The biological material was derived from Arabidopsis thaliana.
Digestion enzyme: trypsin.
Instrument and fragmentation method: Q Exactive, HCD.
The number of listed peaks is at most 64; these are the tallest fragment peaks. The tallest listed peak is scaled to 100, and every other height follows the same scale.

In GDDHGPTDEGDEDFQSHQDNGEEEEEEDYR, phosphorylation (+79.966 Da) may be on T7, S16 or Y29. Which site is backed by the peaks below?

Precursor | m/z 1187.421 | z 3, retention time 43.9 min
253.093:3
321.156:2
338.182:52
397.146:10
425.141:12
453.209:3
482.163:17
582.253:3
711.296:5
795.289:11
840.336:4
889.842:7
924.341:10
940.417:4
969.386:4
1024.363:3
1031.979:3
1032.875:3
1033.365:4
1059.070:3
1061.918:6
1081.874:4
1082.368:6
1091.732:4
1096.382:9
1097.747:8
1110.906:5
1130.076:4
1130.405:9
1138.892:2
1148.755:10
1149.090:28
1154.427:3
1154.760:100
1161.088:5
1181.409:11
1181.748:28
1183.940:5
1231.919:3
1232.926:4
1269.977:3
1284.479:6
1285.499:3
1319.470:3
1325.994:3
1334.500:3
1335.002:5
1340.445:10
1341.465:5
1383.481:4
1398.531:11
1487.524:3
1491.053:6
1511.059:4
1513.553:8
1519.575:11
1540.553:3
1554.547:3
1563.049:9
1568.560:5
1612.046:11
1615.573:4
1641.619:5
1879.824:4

The modification lies on S16, hence GDDHGPTDEGDEDFQS(ph)HQDNGEEEEEEDYR. Ion evidence (b8+ at 795.289, b11+ at 1096.382 and b13+ at 1340.445) fits S16, not T7. S16 fits y2+ at 338.182, y11+ at 1398.531 and b28++ at 1612.046; the alternative, Y29, fails to.

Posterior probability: 99%
Annotation: 338.182 -> y2+ +YR; 453.209 -> y3+ +D; 582.253 -> y4+ +E; 711.296 -> y5+ +E; 840.336 -> y6+ +E; 969.386 -> y7+ +E; 1284.479 -> y10+ +GEE; 1398.531 -> y11+ +N; 1513.553 -> y12+ +D; 1641.619 -> y13+ +Q; 889.842 -> y14++ +H; 1110.906 -> y17++ +FQS(ph); 1232.926 -> y19++ +ED; 1383.481 -> y22++ +EGD; 1568.560 -> y26++; 1091.732 -> y27+++ +H; 1130.076 -> y28+++ +D; 425.141 -> b4+; 482.163 -> b5+ +G; 795.289 -> b8+ +PTD; 924.341 -> b9+ +E; 1096.382 -> b11+ +GD; 1340.445 -> b13+ +ED; 1487.524 -> b14+ +F; 1615.573 -> b15+ +Q; 1024.363 -> b18++ +S(ph)HQ; 1081.874 -> b19++ +D; 1138.892 -> b20++ +N; 1231.919 -> b22++ +GE; 1554.547 -> b27++; 1612.046 -> b28++ +D; 321.156 -> y2-NH3+; 1061.918 -> y17-H3PO4++; 1183.940 -> y19-H3PO4++; 1269.977 -> y21-H3PO4++; 1334.500 -> y22-H3PO4++; 1491.053 -> y25-H3PO4++; 1519.575 -> y26-H3PO4++; 1032.875 -> b19-H3PO4++; 1563.049 -> b28-H3PO4++; 397.146 -> a4+; 1154.760 -> precursor-H3PO4+++; 1181.409 -> precursor-H2O+++; 1181.748 -> precursor-NH3+++; 253.093 -> internal DH; 1082.368 -> b19++ isotope; 1130.405 -> y28+++ isotope; 1335.002 -> y22-H3PO4++ isotope